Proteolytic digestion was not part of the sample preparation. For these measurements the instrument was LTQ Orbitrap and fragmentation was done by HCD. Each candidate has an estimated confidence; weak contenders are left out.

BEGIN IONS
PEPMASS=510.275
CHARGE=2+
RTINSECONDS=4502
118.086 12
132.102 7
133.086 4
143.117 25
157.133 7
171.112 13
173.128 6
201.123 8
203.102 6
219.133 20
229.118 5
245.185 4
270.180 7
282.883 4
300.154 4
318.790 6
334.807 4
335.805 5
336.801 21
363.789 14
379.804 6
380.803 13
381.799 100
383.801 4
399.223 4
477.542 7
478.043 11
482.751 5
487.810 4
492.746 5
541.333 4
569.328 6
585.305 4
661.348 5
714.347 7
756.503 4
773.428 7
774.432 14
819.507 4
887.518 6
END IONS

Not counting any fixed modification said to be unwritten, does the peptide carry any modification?
No, there is none to report.

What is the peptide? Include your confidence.
1) GIVEGLMTTV (prob. 99%)

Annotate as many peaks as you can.
* 118.09 = y1
* 143.12 = a2
* 171.11 = b2
* 201.12 = y2-H2O
* 219.13 = y2
* 270.18 = b3
* 300.15 = internal EGL
* 399.22 = b4
* 541.33 = a6
* 569.33 = b6